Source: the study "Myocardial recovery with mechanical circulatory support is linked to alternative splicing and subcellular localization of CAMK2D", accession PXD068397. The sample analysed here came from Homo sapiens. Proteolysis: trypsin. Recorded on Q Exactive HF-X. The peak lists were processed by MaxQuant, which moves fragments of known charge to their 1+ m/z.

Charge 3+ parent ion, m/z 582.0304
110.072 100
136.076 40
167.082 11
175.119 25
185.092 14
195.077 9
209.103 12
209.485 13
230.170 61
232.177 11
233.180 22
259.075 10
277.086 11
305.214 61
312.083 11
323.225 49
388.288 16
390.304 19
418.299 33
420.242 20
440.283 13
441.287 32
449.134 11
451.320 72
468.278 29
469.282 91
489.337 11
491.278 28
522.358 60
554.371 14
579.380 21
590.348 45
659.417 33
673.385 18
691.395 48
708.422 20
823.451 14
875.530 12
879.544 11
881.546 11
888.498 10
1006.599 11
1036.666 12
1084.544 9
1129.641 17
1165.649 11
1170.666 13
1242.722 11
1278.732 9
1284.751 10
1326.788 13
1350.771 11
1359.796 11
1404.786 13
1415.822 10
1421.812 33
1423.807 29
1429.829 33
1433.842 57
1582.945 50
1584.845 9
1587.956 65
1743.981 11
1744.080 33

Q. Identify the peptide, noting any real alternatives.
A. [TMTpro]-IAK[TMTpro]DEGAK[TMTpro] (99%)

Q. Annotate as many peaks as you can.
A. 305.214 [whole tag], 390.304 [a1], 418.299 [b1], 451.320 [y1], 489.337 [b2], 522.358 [y2], 579.380 [y3], 691.395 [y4-17], 708.422 [y4], 823.451 [y5], 1036.666 [b4], 1326.788 [y7], 1744.080 [precursor]

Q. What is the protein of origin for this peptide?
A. ADP/ATP translocase 1 (SLC25A4, P12235), residues 261 to 268.